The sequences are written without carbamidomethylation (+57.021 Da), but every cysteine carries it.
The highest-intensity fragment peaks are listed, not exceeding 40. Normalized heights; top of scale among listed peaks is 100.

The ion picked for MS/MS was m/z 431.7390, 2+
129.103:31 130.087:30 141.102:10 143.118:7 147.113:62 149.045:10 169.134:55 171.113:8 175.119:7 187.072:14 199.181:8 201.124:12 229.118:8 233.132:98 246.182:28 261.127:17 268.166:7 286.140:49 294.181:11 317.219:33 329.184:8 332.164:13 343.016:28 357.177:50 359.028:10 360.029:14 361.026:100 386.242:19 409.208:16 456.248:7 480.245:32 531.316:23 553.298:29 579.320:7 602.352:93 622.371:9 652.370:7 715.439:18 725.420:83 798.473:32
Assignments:
* 147.113 = y(1) +K
* 246.182 = y(2) +V
* 317.219 = y(3) +A
* 531.316 = y(5) +VD
* 602.352 = y(6) +A
* 715.439 = y(7) +L
* 261.127 = b(2) +M[Oxidation]L
* 332.164 = b(3) +A
* 129.103 = y(1)-H2O
* 130.087 = y(1)-NH3
* 268.166 = b(3)-CH4SO
* 553.298 = b(6)-CH4SO
* 652.370 = b(7)-CH4SO
* 233.132 = a(2)
* 286.140 = internal AVD
* 357.177 = internal AVDA
Candidates:
1) M[Oxidation]LAVDAVK (low, 50%)
2) M[Oxidation]IAVDAVK (low, 50%)
I/L variants: identical fragment masses.

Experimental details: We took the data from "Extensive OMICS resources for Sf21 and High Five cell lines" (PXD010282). The study covers Spodoptera frugiperda and Trichoplusia ni. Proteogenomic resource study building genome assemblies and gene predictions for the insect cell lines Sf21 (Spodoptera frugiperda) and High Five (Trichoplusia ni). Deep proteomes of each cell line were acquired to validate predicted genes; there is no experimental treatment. Conditions of this sample: strain: High Five; material: cells; extract: tryptic peptides, high pH reversed-phase prefractionated; method: MaxQuant Andromeda peak list, HCD FTMS. Proteins were subjected to digestion with trypsin. The software merged each recognised isotope cluster into one peak at charge 1.